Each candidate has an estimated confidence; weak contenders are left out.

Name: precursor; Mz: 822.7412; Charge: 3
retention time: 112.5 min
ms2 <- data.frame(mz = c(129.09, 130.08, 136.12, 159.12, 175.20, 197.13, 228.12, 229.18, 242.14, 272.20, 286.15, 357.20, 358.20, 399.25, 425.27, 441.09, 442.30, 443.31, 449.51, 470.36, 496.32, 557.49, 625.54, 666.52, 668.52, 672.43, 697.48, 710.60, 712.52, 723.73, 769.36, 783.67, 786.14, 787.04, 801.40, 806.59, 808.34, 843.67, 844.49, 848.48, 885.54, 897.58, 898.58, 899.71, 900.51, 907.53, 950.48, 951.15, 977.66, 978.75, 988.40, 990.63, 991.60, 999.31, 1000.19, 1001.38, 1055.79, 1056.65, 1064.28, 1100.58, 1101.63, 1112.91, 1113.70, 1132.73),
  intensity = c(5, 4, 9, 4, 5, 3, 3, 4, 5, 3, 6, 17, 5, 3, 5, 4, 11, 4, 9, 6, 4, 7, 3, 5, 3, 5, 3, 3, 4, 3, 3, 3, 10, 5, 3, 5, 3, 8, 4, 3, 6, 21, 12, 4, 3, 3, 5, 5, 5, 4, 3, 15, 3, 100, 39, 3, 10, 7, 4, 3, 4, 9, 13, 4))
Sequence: AGLDLPTIDTGYDSQPQDVLGIR plus a sodium ion in place of a proton (+21.982 Da), site not determined
How sure: high, 90%
Protein: E3 ubiquitin ligase TRAF3IP2 (TRAF3IP2, O43734)
Protein's organism: Homo sapiens
Measured neutral mass: 2465.202 Da
Assignments:
ion	m/z
b2	129.09
Imm-Y	136.12
y1	175.20
b3	242.14
b4	357.20
b4 isotope	358.20
a5	442.30
y8 2+	449.51
b5	470.36
y5	557.49
y11 2+	625.54
b7	668.52
y6	672.43
y14 2+	786.14
y15 2+	843.67
y8	897.58
y8 isotope	898.58
y17 2+	950.48
y18 2+	999.31
y19 2+	1055.79

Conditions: Biological source: Homo sapiens. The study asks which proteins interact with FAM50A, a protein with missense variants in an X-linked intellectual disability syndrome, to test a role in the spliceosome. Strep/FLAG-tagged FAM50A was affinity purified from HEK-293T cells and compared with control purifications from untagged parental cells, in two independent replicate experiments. Recorded for this sample: strain: HEK-293T/17; material: cells, whole-cell extract; extract: streptavidin affinity purification, on-bead tryptic digest. Proteolysis: trypsin. Which instrument and fragmentation? Orbitrap Fusion and HCD. MS2 resolution: low (0.5 m/z tolerance).